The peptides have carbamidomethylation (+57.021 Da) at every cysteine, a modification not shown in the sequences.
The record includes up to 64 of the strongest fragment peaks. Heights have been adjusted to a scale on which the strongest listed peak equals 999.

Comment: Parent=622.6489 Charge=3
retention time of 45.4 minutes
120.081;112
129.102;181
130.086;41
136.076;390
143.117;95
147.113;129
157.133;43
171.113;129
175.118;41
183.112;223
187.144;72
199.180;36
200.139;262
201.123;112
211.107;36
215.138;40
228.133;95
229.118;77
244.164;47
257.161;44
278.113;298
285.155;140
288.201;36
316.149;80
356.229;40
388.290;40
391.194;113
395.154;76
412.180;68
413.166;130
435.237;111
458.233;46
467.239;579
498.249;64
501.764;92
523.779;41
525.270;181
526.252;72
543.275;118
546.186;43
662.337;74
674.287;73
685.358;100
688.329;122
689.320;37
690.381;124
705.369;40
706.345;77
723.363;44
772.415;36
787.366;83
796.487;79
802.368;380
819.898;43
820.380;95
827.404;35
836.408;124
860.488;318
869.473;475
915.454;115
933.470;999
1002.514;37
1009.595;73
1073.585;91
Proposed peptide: QVSDIYNIPGM(ox)EDKLK
Confidence: very high, 99%
Also possible: none close
Matched intensity: 71% | Bond coverage: 8 of 15 | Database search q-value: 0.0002
Assigned peaks: 129.102 y1-H2O, 130.086 y1-NH3, 136.076 imm. Y, 147.113 y1, 200.139 a2, 201.123 int DI-CO, 211.107 b2-NH3, 228.133 b2, 229.118 int DI, 278.113 int YN, 316.149 int SDI, 388.290 y3, 391.194 int IYN, 412.180 b4-H2O, 413.166 b4-NH3, 435.237 y8-CH4SO^2+, 458.233 y8-H2O^2+, 467.239 y8^2+, 523.779 y9^2+, 525.270 b5-H2O, 526.252 b5-NH3, 543.275 b5, 546.186 int PGM(ox)ED, 662.337 y11^2+, 688.329 b6-H2O, 689.320 b6-NH3, 706.345 b6, 772.415 y7-CH4SO, 802.368 b7-H2O, 819.898 y14^2+, 820.380 b7, 836.408 y7, 869.473 y8-CH4SO, 915.454 b8-H2O, 933.470 b8

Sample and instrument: The digestion used trypsin. Fragmentation mode: HCD.